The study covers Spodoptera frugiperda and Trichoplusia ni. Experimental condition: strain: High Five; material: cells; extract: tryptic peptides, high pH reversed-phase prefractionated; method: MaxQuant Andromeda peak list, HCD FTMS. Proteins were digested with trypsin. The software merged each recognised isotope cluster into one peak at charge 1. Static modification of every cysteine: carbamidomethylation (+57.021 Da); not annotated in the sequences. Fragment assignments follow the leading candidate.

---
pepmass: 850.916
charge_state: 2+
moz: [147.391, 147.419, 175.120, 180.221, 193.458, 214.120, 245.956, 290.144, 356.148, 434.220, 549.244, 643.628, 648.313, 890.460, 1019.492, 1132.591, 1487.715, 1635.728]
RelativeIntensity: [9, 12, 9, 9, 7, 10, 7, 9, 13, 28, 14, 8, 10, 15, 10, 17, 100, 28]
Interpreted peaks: 175.120 -> y1, 434.220 -> y3, 549.244 -> y4, 648.313 -> y5, 890.460 -> y7, 1019.492 -> y8, 1132.591 -> y9, 1487.715 -> y12, 214.120 -> b2, 356.148 -> int. PEE
Rank 1: VNPEELENKVDMQR, confident, 99%
Bonds covered: 8 of 13
Protein: Cyclin-L1-like (LOC113493744, A0A7E5VGU7)
Organism: Trichoplusia ni
Observed mass: 1699.817 Da
Order taken from the database: V1-N2, P3-E5, N8-K9, M12-Q13